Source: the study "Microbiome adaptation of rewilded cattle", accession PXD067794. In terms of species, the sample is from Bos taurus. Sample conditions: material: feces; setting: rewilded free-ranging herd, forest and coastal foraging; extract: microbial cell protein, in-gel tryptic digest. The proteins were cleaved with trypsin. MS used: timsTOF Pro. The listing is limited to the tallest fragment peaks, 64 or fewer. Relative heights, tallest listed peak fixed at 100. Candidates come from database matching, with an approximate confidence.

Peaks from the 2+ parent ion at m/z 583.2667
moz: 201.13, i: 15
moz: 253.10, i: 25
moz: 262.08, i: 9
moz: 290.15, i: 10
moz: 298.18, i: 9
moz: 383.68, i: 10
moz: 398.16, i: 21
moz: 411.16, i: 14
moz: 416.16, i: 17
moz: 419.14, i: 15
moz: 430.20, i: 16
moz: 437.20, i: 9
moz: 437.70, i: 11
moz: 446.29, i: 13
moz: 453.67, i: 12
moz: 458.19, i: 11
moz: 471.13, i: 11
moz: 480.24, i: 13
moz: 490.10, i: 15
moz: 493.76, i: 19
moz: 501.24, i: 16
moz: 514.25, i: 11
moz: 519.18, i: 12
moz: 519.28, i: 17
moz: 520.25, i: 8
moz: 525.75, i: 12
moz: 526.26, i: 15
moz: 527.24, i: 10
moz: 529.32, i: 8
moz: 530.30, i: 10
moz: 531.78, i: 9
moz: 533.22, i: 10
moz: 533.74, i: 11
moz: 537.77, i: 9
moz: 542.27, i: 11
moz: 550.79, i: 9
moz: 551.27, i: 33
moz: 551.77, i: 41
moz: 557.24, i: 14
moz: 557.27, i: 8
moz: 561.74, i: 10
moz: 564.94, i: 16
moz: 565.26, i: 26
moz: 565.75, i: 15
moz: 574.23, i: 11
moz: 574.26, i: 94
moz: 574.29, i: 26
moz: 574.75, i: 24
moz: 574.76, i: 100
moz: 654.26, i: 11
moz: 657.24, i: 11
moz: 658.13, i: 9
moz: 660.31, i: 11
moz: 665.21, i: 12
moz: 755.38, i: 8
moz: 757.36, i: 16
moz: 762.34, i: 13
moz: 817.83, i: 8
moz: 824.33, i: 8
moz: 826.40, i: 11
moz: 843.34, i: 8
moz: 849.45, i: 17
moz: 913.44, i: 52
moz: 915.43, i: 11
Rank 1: DHSAYM(ox)GQIK (very high)
Modifications: oxidation on M6 | Elemental formula: C49H76N14O17S | Calculated monoisotopic mass: 1164.5234 Da | Precursor error: -3.9 ppm | Explained intensity: 45% | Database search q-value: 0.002 | Protein: Keratin, type I cytoskeletal 20 (KRT20, A6QQQ9) | Protein's organism: Bos taurus | Residues whose order the peaks leave open: M6-Q8, I9-K10
Ion assignments:
moz: 201.13, i: 15, assignment: ?
moz: 253.10, i: 25, assignment: b2
moz: 262.08, i: 9, assignment: ?
moz: 290.15, i: 10, assignment: ?
moz: 298.18, i: 9, assignment: ?
moz: 383.68, i: 10, assignment: ?
moz: 398.16, i: 21, assignment: ?
moz: 411.16, i: 14, assignment: b4
moz: 416.16, i: 17, assignment: ?
moz: 419.14, i: 15, assignment: ?
moz: 430.20, i: 16, assignment: ?
moz: 437.20, i: 9, assignment: ?
moz: 437.70, i: 11, assignment: ?
moz: 446.29, i: 13, assignment: ?
moz: 453.67, i: 12, assignment: b8(2+)
moz: 458.19, i: 11, assignment: ?
moz: 471.13, i: 11, assignment: ?
moz: 480.24, i: 13, assignment: ?
moz: 490.10, i: 15, assignment: ?
moz: 493.76, i: 19, assignment: y9-64(2+)
moz: 501.24, i: 16, assignment: ?
moz: 514.25, i: 11, assignment: ?
moz: 519.18, i: 12, assignment: ?
moz: 519.28, i: 17, assignment: ?
moz: 520.25, i: 8, assignment: ?
moz: 525.75, i: 12, assignment: y9(2+)
moz: 526.26, i: 15, assignment: y9(2+) isotope
moz: 527.24, i: 10, assignment: ?
moz: 529.32, i: 8, assignment: ?
moz: 530.30, i: 10, assignment: ?
moz: 531.78, i: 9, assignment: ?
moz: 533.22, i: 10, assignment: ?
moz: 533.74, i: 11, assignment: ?
moz: 537.77, i: 9, assignment: ?
moz: 542.27, i: 11, assignment: ?
moz: 550.79, i: 9, assignment: ?
moz: 551.27, i: 33, assignment: precursor-64(2+)
moz: 551.77, i: 41, assignment: precursor-64(2+) isotope
moz: 557.24, i: 14, assignment: ?
moz: 557.27, i: 8, assignment: ?
moz: 561.74, i: 10, assignment: ?
moz: 564.94, i: 16, assignment: ?
moz: 565.26, i: 26, assignment: ?
moz: 565.75, i: 15, assignment: ?
moz: 574.23, i: 11, assignment: b5
moz: 574.26, i: 94, assignment: precursor-18(2+)
moz: 574.29, i: 26, assignment: ?
moz: 574.75, i: 24, assignment: precursor-17(2+)
moz: 574.76, i: 100, assignment: precursor-18(2+) isotope
moz: 654.26, i: 11, assignment: ?
moz: 657.24, i: 11, assignment: ?
moz: 658.13, i: 9, assignment: ?
moz: 660.31, i: 11, assignment: ?
moz: 665.21, i: 12, assignment: ?
moz: 755.38, i: 8, assignment: y6
moz: 757.36, i: 16, assignment: ?
moz: 762.34, i: 13, assignment: ?
moz: 817.83, i: 8, assignment: ?
moz: 824.33, i: 8, assignment: ?
moz: 826.40, i: 11, assignment: y7
moz: 843.34, i: 8, assignment: ?
moz: 849.45, i: 17, assignment: y8-64
moz: 913.44, i: 52, assignment: y8
moz: 915.43, i: 11, assignment: ?